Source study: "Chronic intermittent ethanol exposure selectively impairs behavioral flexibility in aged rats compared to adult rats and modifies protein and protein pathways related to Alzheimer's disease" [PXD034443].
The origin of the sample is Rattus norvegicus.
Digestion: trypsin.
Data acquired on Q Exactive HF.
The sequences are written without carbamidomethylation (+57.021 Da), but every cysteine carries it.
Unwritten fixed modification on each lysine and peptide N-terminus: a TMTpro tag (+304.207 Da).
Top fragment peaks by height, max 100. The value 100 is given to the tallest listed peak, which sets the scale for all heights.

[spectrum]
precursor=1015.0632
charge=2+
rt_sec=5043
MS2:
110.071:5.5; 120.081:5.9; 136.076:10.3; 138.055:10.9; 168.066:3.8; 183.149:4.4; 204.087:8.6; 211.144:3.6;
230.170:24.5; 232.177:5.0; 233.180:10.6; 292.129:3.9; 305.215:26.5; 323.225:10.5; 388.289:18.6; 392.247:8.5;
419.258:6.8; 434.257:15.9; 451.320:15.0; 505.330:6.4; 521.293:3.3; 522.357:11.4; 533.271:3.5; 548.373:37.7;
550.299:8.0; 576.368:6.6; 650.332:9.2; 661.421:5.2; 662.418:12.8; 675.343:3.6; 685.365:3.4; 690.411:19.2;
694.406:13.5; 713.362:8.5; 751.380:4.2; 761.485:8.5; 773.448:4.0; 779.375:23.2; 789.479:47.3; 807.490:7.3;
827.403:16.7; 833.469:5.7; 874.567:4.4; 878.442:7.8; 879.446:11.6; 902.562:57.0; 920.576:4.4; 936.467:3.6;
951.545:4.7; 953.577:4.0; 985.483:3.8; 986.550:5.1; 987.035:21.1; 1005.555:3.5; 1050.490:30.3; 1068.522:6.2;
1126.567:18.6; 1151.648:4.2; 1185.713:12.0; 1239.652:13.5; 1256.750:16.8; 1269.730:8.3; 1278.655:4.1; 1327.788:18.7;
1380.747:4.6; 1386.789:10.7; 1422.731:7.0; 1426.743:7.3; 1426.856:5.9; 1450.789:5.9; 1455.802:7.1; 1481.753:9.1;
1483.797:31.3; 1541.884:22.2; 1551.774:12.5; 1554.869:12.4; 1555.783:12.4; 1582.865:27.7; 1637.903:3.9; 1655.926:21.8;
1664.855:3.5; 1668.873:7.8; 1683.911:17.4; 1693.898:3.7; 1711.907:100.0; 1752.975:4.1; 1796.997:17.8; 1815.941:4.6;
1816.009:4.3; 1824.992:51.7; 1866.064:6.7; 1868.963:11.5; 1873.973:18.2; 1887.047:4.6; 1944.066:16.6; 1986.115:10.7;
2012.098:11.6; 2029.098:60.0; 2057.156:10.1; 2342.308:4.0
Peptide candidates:
1) NMYNWLLQNPK (90%)
Monoisotopic mass: 2028.1112 Da; Matched intensity: 15%; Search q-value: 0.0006; Protein: Auxilin (Dnajc6, A0A8I6AMT9); Protein positions: 202-212; Protein's organism: Rattus norvegicus; Order not shown by the fragments: W5-L6
Peaks accounted for: 136.08 = imm Y, 305.22 = whole tag, 419.26 = b1, 451.32 = y1, 533.27 = b2-NH3, 548.37 = y2, 550.30 = b2, 662.42 = y3, 685.37 = a3, 713.36 = b3, 773.45 = y4-NH3, 827.40 = b4, 1126.57 = b6, 1239.65 = b7, 1481.75 = b9